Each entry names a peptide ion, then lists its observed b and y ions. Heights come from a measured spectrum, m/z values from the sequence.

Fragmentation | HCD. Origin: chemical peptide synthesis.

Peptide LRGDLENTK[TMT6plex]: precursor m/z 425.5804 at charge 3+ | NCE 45
221.6241 ... 2 <b4++>
270.1924 ... 6 <b2>
327.2139 ... 3 <b3>
376.2757 ... 34 <y1>
442.2408 ... 100 <b4>
477.3234 ... 10 <y2>
555.3250 ... 8 <b5>
591.3663 ... 4 <y3>
684.3675 ... 3 <b6>

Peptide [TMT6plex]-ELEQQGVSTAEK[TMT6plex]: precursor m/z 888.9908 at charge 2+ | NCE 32
359.2128 ... 82 <b1>
376.2757 ... 86 <y1>
472.2969 ... 51 <b2>
505.3183 ... 37 <y2>
576.3555 ... 37 <y3>
601.3395 ... 96 <b3>
677.4031 ... 32 <y4>
729.3980 ... 67 <b4>
764.4351 ... 100 <y5>
857.4566 ... 72 <b5>
863.5035 ... 23 <y6>
914.4781 ... 47 <b6>
920.5250 ... 95 <y7>
1013.5465 ... 61 <b7>
1048.5836 ... 46 <y8>
1100.5785 ... 23 <b8>
1176.6422 ... 47 <y9>
1201.6262 ... 14 <b9>
1272.6633 ... 19 <b10>
1305.6848 ... 35 <y10>
1401.7059 ... 37 <b11>
1418.7688 ... 35 <y11>

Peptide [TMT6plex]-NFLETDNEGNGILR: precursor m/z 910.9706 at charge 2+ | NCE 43
175.1190 ... 72 <y1>
288.2030 ... 12 <y2>
344.2131 ... 100 <b1>
401.2871 ... 4 <y3>
458.3085 ... 10 <y4>
491.2816 ... 64 <b2>
572.3515 ... 4 <y5>
604.3656 ... 37 <b3>
629.3729 ... 33 <y6>
733.4082 ... 29 <b4>
758.4155 ... 5 <y7>
834.4559 ... 6 <b5>
872.4584 ... 39 <y8>
949.4828 ... 17 <b6>
987.4854 ... 6 <y9>
1063.5258 ... 6 <b7>
1088.5331 ... 8 <y10>
1217.5757 ... 6 <y11>

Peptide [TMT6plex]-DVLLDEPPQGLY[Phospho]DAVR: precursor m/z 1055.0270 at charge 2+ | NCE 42
175.1190 ... 54 <y1>
274.1874 ... 7 <y2>
444.2656 ... 100 <b2>
460.2514 ... 9 <y4>
549.7526 ... 1 <y9++>
557.3496 ... 76 <b3>
670.4337 ... 22 <b4>
703.2811 ... 3 <y5>
785.4606 ... 81 <b5>
816.3652 ... 2 <y6>
873.3866 ... 12 <y7>
914.5032 ... 27 <b6>
1011.5560 ... 2 <b7>
1195.5507 ... 17 <y10>
1324.5933 ... 3 <y11>
1439.6202 ... 1 <y12>

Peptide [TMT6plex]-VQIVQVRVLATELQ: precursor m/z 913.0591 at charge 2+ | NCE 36
147.0764 ... 27 <y1>
260.1605 ... 22 <y2>
329.2386 ... 65 <b1>
457.2972 ... 57 <b2>
526.8425 ... 16 <b7++>
570.3813 ... 32 <b3>
576.3767 ... 5 <b8++>
632.9188 ... 11 <b9++>
668.4373 ... 14 <b10++>
669.4497 ... 30 <b4>
718.9612 ... 16 <b11++>
783.4825 ... 100 <b12++>
797.5082 ... 32 <b5>
840.0245 ... 41 <b13++>
896.5767 ... 14 <b6>
929.5414 ... 5 <y8>
1028.6099 ... 11 <y9>
1156.6685 ... 14 <y10>
1255.7368 ... 27 <y11>
1264.8302 ... 3 <b9>
1368.8209 ... 22 <y12>
1496.8795 ... 35 <y13>
1565.9576 ... 11 <b12>

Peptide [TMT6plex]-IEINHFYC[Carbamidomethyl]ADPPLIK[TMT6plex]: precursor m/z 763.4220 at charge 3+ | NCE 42
343.2543 ... 22 <b1>
350.2520 ... 12 <y4++>
376.2757 ... 78 <y1>
398.7783 ... 14 <y5++>
418.7450 ... 84 <b5++>
472.2969 ... 57 <b2>
489.3598 ... 50 <y2>
492.2792 ... 13 <b6++>
573.8109 ... 3 <b7++>
585.3809 ... 30 <b3>
602.4438 ... 20 <y3>
699.4238 ... 100 <b4>
746.8583 ... 1 <b10++>
796.5494 ... 36 <y5>
836.4828 ... 15 <b5>
983.5512 ... 2 <b6>

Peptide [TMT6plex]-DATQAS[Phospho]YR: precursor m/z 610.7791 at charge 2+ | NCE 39
175.1190 ... 100 <y1>
338.1823 ... 42 <y2>
345.1971 ... 62 <b1>
416.2343 ... 35 <b2>
517.2819 ... 51 <b3>
645.3405 ... 60 <b4>
716.3776 ... 20 <b5>

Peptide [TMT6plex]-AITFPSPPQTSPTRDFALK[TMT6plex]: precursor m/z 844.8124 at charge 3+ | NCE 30
301.2073 ... 48 <b1>
376.2757 ... 22 <y1>
414.2914 ... 48 <b2>
489.3598 ... 6 <y2>
489.8003 ... 2 <y6++>
515.3391 ... 42 <b3>
560.3969 ... 7 <y3>
588.8505 ... 4 <y8++>
632.3666 ... 4 <y9++>
662.4075 ... 60 <b4>
682.8904 ... 1 <y10++>
707.4653 ... 21 <y4>
759.4603 ... 3 <b5>
795.4460 ... 5 <y12++>
822.4922 ... 7 <y5>
843.9725 ... 40 <y13++>
855.9725 ... 4 <b14++>
887.4885 ... 10 <y14++>
913.4859 ... 19 <b15++>
936.0148 ... 100 <y15++>
987.0201 ... 2 <b16++>
1009.5491 ... 29 <y16++>
1022.5387 ... 6 <b17++>
1060.0729 ... 46 <y17++>
1079.0807 ... 8 <b18++>
1116.6150 ... 22 <y18++>
1168.6564 ... 3 <b9>
1176.6938 ... 3 <y8>
1364.7736 ... 2 <y10>
1686.9376 ... 2 <y13>